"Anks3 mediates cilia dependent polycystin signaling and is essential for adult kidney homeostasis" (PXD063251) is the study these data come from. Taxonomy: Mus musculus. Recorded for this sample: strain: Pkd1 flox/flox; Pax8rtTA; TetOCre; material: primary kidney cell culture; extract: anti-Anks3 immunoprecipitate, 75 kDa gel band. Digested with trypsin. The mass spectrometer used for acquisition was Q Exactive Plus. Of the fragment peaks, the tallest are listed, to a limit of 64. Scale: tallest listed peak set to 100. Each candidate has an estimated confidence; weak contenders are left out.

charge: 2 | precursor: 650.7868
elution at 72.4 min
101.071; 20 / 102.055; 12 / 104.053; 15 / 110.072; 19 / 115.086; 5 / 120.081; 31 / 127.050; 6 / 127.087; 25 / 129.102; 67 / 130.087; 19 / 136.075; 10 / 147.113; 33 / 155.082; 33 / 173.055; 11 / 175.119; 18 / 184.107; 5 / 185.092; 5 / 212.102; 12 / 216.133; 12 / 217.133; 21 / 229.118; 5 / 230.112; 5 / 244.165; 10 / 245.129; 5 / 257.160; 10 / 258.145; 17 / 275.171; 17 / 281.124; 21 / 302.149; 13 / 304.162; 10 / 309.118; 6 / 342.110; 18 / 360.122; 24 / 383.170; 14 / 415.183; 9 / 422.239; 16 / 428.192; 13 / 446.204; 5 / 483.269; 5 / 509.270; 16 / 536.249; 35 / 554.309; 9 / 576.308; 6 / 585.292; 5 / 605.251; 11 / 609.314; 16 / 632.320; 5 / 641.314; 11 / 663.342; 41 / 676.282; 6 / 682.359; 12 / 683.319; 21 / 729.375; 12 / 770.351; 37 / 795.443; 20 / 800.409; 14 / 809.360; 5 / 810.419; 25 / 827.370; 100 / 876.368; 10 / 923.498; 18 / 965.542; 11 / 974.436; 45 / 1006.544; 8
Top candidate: GDGPFGSC[Propionamide]SFQK
Match probability: 0.90
Runners-up: none in contention
PTMs: propionamide on C8
Formula: C56H81N15O19S
Calculated monoisotopic mass: 1299.5554 Da
Error: +2.8 ppm
Explained intensity: 47%
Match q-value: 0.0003
Source protein: Protein mono-ADP-ribosyltransferase PARP12 (Parp12, Q8BZ20)
Location: 171-182
Protein's organism: Mus musculus
Measured neutral mass: 1299.559 Da
Residues the ladder does not order: G1-D2
Assigned peaks:
y1 147.113
y2 275.171
y3 422.239
y4 509.270
y5 683.319
y6 770.351
y7 827.370
y8 974.436
y9 2+ 536.249
b2 173.055
y1-H2O 129.102
y1-NH3 130.087
y2-H2O 257.160
y2-NH3 258.145
y7-H2O 809.360
b4-H2O 309.118
int GPF 302.149
immonium Q 101.071
immonium F 120.081